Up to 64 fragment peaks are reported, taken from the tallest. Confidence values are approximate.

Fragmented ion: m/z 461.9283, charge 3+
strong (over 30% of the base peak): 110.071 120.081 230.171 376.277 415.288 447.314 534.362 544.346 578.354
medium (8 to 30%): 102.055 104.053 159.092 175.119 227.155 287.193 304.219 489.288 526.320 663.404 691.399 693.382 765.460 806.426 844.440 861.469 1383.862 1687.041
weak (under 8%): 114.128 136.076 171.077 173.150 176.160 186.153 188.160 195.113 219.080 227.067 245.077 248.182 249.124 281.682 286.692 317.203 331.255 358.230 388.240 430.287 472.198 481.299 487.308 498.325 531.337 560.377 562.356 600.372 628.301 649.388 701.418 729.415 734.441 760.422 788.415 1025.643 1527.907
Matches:
#1 GK[+229.1629]FEDMAK[+229.1629], 99%
Modified residues: a TMT 6/10/11-plex tag on K2 and a TMT 6/10/11-plex tag on K8; Elemental formula: C56[13C]8H104N12[15N]2O17S; Calculated monoisotopic mass: 1382.7634 Da; Error: -0.2 ppm; Intensity explained: 62%; Bond coverage: 6 of 7; Order taken from the database: G1-K2
Assigned peaks: 102.055 -> Imm-E | 104.053 -> Imm-M | 120.081 -> Imm-F | 227.067 -> internal ED-H2O | 230.171 -> intact tag | 245.077 -> internal ED | 281.682 -> b3^2+ | 376.277 -> y1 | 415.288 -> b2 | 430.287 -> y2-NH3 | 447.314 -> y2 | 534.362 -> a3 | 544.346 -> b3-H2O | 562.356 -> b3 | 578.354 -> y3 | 663.404 -> a4 | 691.399 -> b4 | 693.382 -> y4 | 788.415 -> b5-H2O | 806.426 -> b5

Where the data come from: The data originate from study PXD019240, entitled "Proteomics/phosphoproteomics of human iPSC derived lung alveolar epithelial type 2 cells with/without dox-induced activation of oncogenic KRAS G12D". Sampled organism(s): Homo sapiens. The sample: strain: iPSC line with NKX2-1 GFP and SFTPC tdTomato reporters; material: iPSC-derived alveolar epithelial type 2 cells; genotype: doxycycline-inducible KRAS G12D in AAVS1; extract: whole proteome; tmt mix: doxycycline vs vehicle. Enzyme: trypsin. The instrument used was Q Exactive HF-X. The peak lists were processed by MaxQuant, which moves fragments of known charge to their 1+ m/z.